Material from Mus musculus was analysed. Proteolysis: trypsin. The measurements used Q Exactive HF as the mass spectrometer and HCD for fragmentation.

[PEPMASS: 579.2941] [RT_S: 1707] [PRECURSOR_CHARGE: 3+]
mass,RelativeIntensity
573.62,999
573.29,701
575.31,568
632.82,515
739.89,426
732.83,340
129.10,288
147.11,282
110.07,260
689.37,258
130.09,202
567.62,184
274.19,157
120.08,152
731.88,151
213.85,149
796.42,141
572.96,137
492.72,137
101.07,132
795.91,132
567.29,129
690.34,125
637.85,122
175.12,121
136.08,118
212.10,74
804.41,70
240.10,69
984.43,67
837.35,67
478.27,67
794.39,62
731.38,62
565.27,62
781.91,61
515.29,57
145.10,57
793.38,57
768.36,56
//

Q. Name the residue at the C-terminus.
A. Arginine [R].

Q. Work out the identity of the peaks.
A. 573.62 -> p-NH3^3, 573.29 -> p-H2O^3, 575.31 -> y10^2, 632.82 -> y11^2, 739.89 -> y13^2, 110.07 -> imm H, 689.37 -> y12^2, 101.07 -> a1, 175.12 -> y1, 804.41 -> y14^2, 240.10 -> b2-H2O, 478.27 -> y8^2, 731.38 -> y13-NH3^2

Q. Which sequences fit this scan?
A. {"QETLDGHMVVRSHAR": "99%"}

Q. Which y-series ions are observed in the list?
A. y1, y8, y10, y11, y12, y13 and y14.